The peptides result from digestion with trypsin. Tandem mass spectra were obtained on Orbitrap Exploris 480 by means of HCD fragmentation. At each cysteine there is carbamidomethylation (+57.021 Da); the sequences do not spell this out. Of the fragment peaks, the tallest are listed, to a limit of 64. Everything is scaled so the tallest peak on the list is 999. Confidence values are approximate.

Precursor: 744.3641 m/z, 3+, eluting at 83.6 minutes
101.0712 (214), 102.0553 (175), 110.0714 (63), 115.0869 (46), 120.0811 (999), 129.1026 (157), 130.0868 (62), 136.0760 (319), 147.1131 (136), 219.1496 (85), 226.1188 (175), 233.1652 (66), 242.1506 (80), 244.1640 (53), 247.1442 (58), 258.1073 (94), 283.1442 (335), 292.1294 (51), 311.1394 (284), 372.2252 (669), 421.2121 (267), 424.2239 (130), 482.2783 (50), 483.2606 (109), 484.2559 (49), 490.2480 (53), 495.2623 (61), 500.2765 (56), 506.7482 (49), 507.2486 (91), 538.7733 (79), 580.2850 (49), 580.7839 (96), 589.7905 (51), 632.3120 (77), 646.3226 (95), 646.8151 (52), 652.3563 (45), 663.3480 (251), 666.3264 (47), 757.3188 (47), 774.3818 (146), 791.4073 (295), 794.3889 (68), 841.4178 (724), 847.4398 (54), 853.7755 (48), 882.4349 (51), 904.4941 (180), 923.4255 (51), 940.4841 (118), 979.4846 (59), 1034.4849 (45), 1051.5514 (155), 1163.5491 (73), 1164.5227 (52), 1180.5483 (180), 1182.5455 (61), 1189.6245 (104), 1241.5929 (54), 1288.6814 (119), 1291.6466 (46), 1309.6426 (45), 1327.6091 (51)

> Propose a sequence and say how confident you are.
FYLAGNQEQEFLQYQPQK
Confidence: 99%
Other possibilities: n/a

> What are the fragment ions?
F immonium 120.0811, y3 372.2252, a2 283.1442, Y immonium 136.0760, y6 791.4073, b2 311.1394, y5 663.3480, Q immonium 101.0712, y7 904.4941, E immonium 102.0553, int. QP 226.1188, y1-H2O 129.1026, y8 1051.5514, y6-NH3 774.3818, y1 147.1131, b3 424.2239, y4-NH3 483.2606, y5-NH3 646.3226, int. QE 258.1073, int. LQ 242.1506, b7 794.3889, y1-NH3 130.0868, b4 495.2623, b8 923.4255, int. QY 292.1294, b11 1327.6091, b6 666.3264, y10-NH3 1291.6466

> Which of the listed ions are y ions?
y1, y3, y5, y6, y7 and y8.

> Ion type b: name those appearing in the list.
b2, b3, b4, b6, b7, b8 and b11.